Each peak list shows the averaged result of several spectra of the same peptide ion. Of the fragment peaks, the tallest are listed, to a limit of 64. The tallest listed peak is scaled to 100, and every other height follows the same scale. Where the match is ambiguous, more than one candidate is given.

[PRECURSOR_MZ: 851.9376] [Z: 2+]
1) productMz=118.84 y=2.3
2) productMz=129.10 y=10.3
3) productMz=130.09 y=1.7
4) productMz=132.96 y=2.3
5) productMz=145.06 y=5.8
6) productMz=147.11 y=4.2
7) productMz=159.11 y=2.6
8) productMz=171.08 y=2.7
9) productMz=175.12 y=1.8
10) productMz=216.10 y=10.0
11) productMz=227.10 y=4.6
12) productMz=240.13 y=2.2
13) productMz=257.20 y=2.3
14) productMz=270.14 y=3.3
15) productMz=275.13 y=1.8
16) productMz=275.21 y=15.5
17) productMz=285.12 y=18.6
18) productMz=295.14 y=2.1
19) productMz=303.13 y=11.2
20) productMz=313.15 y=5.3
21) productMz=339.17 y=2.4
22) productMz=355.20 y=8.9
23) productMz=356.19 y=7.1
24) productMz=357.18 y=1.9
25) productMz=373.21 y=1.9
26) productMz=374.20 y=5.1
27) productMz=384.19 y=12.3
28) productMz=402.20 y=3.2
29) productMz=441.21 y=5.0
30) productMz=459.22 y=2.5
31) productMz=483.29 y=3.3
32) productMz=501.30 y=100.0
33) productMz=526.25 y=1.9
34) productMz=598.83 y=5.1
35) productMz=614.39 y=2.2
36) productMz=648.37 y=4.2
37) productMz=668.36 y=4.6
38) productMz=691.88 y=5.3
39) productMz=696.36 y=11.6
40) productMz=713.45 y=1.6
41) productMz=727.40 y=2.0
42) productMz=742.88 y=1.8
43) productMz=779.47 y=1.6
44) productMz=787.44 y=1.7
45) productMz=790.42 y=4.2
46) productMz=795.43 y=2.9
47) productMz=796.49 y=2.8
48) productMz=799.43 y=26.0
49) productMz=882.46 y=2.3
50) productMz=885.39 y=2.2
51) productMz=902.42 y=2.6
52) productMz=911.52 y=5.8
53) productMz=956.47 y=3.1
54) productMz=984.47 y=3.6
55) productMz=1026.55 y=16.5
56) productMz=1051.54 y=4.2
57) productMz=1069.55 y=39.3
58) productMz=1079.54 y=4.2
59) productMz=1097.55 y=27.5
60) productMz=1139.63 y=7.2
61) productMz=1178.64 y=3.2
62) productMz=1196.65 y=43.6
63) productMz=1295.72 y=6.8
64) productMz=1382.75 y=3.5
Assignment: SGASVGIDDM[+57.0215]VIPEKK
Confidence: strong, 90%
Modifications: carbamidomethylation on M10 | Intensity explained: 45% | From protein: DNA-directed RNA polymerase subunit beta' (rpoC, P0A8T7) | Protein's organism: Escherichia coli
Peak labels: y1-H2O 129.10, y1-NH3 130.09, b2 145.06, y1 147.11, b3 216.10, PE internal 227.10, y2-H2O 257.20, a4 275.13, y2 275.21, b4-H2O 285.12, b4 303.13, PEK internal 355.20, a5 374.20, b5-H2O 384.19, b5 402.20, b6-H2O 441.21, b6 459.22, y4-H2O 483.29, y4 501.30, y5 614.39, y6 713.45, y12-H2O 1382.75

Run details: organism=Escherichia coli. Which fragmentation method? HCD.